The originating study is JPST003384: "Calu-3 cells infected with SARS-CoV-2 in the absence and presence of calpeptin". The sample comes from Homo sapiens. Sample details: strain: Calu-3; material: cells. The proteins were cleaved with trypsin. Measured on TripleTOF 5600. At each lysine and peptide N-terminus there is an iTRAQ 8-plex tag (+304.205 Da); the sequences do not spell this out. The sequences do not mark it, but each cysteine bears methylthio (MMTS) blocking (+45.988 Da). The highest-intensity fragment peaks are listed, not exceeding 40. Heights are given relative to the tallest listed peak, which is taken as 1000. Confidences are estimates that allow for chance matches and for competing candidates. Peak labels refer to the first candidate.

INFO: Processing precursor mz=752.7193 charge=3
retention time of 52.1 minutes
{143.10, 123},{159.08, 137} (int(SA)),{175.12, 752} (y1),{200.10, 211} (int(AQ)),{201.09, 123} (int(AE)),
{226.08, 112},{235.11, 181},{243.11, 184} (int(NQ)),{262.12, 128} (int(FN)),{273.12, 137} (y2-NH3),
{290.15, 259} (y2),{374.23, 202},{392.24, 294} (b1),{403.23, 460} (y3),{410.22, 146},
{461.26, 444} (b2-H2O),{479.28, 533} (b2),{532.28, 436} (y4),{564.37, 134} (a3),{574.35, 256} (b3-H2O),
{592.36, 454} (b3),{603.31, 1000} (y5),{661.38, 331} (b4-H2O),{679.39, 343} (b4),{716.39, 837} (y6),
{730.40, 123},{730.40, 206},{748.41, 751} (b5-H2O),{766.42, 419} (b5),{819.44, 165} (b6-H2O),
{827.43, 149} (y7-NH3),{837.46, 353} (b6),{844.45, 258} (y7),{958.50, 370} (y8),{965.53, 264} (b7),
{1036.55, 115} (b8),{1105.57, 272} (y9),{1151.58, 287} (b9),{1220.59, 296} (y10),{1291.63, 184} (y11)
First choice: SSLSSAQADFNQLAELDR
Probability: 0.99
Other possibilities: none found
Modified residues: only the fixed ones
Calculated monoisotopic mass: 2255.1337 Da
Explained intensity: 91%
Cleavages seen: 17 of 17
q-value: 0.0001
Protein: Spectrin alpha chain, non-erythrocytic 1 (SPTAN1, Q13813)
Residues: 2138-2155
Order not shown by the fragments: none